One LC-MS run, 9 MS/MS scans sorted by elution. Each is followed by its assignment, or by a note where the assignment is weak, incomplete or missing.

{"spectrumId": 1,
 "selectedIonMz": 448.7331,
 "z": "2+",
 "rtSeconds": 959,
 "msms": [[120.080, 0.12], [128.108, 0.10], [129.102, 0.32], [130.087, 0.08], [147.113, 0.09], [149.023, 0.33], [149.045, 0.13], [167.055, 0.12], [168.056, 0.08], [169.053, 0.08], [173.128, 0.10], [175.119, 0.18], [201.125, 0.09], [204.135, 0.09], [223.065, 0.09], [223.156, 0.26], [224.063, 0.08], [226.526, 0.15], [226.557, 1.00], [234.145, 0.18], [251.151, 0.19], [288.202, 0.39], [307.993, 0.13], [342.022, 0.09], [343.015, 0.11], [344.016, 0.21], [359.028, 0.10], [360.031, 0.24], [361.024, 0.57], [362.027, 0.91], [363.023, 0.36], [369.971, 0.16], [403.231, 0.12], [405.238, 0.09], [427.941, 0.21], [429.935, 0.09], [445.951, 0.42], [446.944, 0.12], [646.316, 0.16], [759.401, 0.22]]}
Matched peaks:
175.119	y1
223.156	a2
251.151	b2
288.202	y2
403.231	y3
646.316	y5
759.401	y6
Sequence: HLQDDLR
Est. probability: 75%
Other contenders: none in contention

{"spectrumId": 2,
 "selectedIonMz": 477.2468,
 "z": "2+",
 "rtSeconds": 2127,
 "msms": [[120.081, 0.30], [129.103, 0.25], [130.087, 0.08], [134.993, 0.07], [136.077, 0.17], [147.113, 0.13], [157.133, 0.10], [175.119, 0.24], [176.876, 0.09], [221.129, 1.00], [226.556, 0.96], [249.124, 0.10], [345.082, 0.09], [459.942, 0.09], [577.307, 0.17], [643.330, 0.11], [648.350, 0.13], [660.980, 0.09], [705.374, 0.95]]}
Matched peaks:
120.081	imm. F
175.119	y1
221.129	a2
249.124	b2
648.350	y6
705.374	y7
Sequence: TFGAMAVTR
Est. probability: 90%
Other contenders: none in contention
Modified residues: none; Elemental formula: C41H68N12O12S; Precursor mass error: -1.0 ppm; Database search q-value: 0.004; Protein: 4-aminobutyrate aminotransferase (FOMPIDRAFT_38932, S8G2K4)

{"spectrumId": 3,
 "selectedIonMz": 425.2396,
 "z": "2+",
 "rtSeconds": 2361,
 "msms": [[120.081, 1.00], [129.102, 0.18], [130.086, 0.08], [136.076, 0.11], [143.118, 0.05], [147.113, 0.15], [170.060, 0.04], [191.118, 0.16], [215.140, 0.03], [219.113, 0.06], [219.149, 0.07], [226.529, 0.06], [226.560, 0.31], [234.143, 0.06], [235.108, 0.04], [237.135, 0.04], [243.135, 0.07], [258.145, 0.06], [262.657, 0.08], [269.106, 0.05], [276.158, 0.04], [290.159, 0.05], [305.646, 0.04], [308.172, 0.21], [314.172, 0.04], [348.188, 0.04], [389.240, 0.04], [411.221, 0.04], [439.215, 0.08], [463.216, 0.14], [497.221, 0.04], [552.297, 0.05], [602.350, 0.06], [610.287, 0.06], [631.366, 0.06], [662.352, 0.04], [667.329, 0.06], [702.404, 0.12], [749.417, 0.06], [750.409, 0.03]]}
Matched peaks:
120.081	imm. F
129.102	y1-H2O
130.086	y1-NH3
147.113	y1
191.118	a2
215.140	internal EL-CO
219.113	b2
243.135	internal EL
258.145	y2-H2O
276.158	y2
314.172	internal AEL
389.240	y3
631.366	y5
702.404	y6
Sequence: FAELIEK
Est. probability: 80%
Other contenders: none in contention
Probably mixed in: AVHMLDFDNSK/3 at m/z 426.20, with y2 234.143, b3 308.172, y3 348.188, b4 439.215, y4 463.216, b5 552.297, y5 610.287, b6 667.329

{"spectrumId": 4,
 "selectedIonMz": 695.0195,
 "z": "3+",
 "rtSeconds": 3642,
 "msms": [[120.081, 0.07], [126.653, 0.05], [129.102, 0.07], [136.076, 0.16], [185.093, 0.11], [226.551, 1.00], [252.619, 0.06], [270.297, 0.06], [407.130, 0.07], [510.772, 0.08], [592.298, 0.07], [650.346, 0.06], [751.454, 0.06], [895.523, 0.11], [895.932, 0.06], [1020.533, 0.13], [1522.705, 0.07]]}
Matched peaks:
120.081	imm. F
129.102	y1-H2O
136.076	imm. Y
510.772	y9^2
592.298	y10^2
895.932	b17-H2O^2
1020.533	y9
Sequence: ETPSVAAMIYPFGGHHIQK
Est. probability: 60%
Other contenders: none in contention

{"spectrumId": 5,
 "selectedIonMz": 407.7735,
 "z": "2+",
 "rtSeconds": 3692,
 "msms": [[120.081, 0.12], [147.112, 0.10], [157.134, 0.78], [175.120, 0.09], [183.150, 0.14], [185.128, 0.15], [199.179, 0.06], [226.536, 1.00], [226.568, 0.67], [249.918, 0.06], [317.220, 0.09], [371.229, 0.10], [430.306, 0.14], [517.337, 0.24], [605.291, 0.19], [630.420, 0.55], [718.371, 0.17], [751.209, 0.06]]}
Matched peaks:
147.112	y1
157.134	a2
185.128	b2
317.220	y3
371.229	internal LSLG
430.306	y4
517.337	y5
630.420	y6
Sequence: ALLSLGLK
Est. probability: 95%
Other contenders: none in contention
Modified residues: none; Elemental formula: C38H71N9O10; Precursor mass error: +0.1 ppm; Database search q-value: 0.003

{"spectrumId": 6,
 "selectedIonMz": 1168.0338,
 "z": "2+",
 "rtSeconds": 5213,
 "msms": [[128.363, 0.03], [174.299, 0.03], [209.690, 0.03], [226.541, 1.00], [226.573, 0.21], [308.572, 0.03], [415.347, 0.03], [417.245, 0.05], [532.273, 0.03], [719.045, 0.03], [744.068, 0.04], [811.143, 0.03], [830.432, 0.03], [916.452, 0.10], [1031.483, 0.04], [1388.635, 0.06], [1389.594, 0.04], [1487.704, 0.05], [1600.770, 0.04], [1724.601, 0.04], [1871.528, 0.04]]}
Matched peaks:
417.245	y3
532.273	y4
916.452	y8
1031.483	y9
1388.635	y12
1487.704	y13
1600.770	y14
Sequence: GAEFAMQLVNNEDGPMVDIER
Est. probability: 90%
Other contenders: none in contention
Modified residues: none; Elemental formula: C98H155N27O35S2; Precursor mass error: -3.8 ppm; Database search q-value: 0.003; Protein: Clathrin heavy chain (FOMPIDRAFT_98027, S8FRR9)

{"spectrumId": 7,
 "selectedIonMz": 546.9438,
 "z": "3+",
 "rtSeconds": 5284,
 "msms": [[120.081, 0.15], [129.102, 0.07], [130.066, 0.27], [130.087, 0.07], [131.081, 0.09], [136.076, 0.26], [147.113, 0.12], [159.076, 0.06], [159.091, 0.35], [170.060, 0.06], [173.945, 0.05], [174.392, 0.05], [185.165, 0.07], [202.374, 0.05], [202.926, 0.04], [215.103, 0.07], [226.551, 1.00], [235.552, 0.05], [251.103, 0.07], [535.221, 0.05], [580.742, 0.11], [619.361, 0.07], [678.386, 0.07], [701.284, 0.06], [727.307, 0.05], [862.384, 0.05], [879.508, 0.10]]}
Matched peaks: nothing assigned
Sequence: no peptide assigned

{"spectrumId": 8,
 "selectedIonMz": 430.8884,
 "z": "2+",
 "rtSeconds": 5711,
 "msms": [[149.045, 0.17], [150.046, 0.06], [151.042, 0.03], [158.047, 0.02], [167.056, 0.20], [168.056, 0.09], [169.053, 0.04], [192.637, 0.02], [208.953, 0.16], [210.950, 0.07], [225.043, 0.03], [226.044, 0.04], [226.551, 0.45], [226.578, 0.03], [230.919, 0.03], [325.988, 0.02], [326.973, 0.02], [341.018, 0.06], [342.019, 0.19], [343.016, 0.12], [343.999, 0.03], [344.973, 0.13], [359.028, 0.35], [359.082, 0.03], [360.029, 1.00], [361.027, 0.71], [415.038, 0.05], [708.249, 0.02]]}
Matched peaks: nothing assigned
Sequence: none found

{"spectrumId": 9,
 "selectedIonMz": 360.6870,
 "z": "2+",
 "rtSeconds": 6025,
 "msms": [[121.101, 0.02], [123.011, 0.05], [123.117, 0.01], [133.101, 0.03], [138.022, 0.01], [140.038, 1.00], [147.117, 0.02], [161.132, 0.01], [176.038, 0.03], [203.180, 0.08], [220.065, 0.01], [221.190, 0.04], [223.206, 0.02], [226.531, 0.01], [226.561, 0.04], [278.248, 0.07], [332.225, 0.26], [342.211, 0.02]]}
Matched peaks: nothing assigned
Sequence: no confident match

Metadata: Biological source: Fomitopsis pinicola. enzyme=trypsin. Source instrument: Orbitrap Exploris 480.